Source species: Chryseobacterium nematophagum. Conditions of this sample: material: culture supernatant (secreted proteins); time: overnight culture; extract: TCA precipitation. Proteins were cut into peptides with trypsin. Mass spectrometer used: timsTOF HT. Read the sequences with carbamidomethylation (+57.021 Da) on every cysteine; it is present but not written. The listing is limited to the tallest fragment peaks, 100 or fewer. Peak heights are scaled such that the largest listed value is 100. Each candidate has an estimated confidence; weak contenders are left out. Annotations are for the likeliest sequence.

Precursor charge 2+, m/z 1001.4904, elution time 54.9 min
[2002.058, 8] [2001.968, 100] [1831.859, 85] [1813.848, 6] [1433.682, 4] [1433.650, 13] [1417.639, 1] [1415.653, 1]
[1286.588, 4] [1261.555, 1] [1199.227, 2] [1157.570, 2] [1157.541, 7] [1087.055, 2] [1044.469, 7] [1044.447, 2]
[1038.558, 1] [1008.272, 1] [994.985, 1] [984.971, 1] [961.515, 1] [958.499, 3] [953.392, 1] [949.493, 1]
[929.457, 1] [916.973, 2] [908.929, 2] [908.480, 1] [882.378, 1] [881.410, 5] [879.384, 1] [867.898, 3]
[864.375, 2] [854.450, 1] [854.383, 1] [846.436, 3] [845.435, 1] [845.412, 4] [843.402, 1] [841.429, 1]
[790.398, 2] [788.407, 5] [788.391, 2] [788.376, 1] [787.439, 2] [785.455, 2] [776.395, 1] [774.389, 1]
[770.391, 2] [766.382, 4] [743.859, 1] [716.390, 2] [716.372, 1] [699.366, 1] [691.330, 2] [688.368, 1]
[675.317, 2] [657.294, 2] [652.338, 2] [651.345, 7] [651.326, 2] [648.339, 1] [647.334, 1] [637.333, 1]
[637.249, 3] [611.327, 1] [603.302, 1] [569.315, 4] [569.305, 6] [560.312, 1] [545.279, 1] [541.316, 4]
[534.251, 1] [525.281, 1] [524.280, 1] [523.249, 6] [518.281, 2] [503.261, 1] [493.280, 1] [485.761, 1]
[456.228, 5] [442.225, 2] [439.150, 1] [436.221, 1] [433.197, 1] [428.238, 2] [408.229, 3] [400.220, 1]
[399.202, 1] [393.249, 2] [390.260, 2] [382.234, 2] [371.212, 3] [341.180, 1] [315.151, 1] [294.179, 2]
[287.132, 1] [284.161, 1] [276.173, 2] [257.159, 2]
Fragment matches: 294.179 is y2 +FK | 408.229 is y3 +N | 523.249 is y4 +D | 651.345 is y5 +K | 766.382 is y6 +D | 881.410 is y7 +D | 1044.469 is y8 +Y | 1157.541 is y9 +I | 1286.588 is y10 +E | 1433.650 is y11 +F | 867.898 is y14^2 +GMI | 1831.859 is y15 +P | 456.228 is b5 | 569.315 is b6 +I | 716.372 is b7 +F | 845.412 is b8 +E | 958.499 is b9 +I | 276.173 is y2-18 | 864.375 is y7-17 | 1415.653 is y11-18 | 1813.848 is y15-18 | 541.316 is a6 | 2001.968 is parent | 399.202 is internal LPGM | 675.317 is internal PGMIFE
Call: GLPGMIFEIYDDKDNFK, probability 99%
Precursor error: +5.4 ppm | Share of listed intensity explained: 68% | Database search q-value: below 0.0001 | Observed mass: 2000.966 Da | Order not fixed by the main ion series: G1-L2, G4-M5, F16-K17